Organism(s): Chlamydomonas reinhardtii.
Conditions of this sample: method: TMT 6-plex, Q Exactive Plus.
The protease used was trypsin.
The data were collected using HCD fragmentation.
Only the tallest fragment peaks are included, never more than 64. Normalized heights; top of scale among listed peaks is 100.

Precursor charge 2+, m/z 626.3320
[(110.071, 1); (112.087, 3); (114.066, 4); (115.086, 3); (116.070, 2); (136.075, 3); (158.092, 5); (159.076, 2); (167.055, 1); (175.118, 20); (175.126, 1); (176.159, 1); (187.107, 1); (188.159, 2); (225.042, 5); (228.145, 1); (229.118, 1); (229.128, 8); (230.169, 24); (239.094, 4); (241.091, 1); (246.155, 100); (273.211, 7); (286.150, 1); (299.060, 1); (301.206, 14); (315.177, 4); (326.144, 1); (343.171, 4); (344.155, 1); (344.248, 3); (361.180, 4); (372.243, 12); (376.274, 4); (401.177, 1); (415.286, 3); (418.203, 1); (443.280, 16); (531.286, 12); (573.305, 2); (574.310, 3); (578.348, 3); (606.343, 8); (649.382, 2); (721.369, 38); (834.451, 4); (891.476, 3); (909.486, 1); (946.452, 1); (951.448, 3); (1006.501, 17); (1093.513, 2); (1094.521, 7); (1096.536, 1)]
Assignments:
  112.09 imm R-NH3
  136.08 imm Y
  158.09 y1-NH3
  175.12 y1
  228.15 y2-H2O
  229.12 int. DL
  229.13 y2-NH3
  230.17 tag ion
  246.16 y2
  273.21 a1
  301.21 b1
  343.17 y3-H2O
  344.16 y3-NH3
  344.25 a2
  361.18 y3
  372.24 b2
  401.18 y4-NH3
  415.29 a3
  418.20 y4
  443.28 b3
  531.29 y5
  578.35 a4
  606.34 b4
  721.37 b5
  834.45 b6
  891.48 b7
  951.45 y9
  1006.50 b8
Candidate: (tmt)-AAAYDLGN(deam)AR
Assignment confidence: 99%
Modified residues: a TMT 6/10/11-plex tag on the N-terminus and deamidation on N8
Molecular formula: C51[13C]4H87N14[15N]O18
Calculated mass: 1250.6458 Da
Error: +2.9 ppm
Backbone bonds with an ion: 9 of 9
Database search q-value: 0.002
Organism: Chlamydomonas reinhardtii
Measured neutral mass: 1250.649 Da